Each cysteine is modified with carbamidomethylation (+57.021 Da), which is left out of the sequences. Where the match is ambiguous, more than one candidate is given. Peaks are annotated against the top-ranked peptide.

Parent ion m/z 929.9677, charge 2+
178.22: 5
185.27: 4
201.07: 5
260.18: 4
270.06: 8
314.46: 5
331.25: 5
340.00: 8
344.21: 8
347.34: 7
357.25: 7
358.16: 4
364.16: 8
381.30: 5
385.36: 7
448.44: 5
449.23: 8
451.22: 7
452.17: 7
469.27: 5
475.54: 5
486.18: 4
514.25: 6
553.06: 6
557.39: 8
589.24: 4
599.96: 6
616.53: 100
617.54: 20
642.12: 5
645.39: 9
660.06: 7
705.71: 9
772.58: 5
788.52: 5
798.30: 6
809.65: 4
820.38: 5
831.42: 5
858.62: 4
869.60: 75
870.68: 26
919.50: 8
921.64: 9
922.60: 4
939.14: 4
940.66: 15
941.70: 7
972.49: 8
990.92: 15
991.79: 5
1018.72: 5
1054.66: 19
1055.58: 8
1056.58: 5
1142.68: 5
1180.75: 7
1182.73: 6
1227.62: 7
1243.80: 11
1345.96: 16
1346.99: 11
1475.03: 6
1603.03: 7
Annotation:
* 260.18 = y_2
* 347.34 = y_3
* 357.25 = a_5
* 385.36 = b_5
* 448.44 = y_4
* 514.25 = b_6
* 616.53 = y_6
* 617.54 = y_6 M+1
* 772.58 = y_8
* 788.52 = b_8-NH3
* 869.60 = y_9
* 870.68 = y_9 M+1
* 919.50 = b_9
* 940.66 = y_10
* 941.70 = y_10 M+1
* 972.49 = b_10-H2O
* 1054.66 = y_11
* 1055.58 = y_11 M+1
* 1182.73 = y_12
* 1243.80 = b_13
* 1345.96 = y_13
* 1346.99 = y_13 M+1
* 1603.03 = y_16
Candidate peptides:
1. AGQGAEYQNAPGVPATSLK [very strong]
Modified residues: none
Theoretical neutral mass: 1857.9221 Da
Mass error: -0.7 ppm
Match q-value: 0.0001
Residues whose order the peaks leave open: A1-Q3, G4-A5, G12-V13, P14-A15, L18-K19

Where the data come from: Enzyme: trypsin. Fragmented using HCD. Fragments were measured at unit resolution, so match them within 0.5 m/z.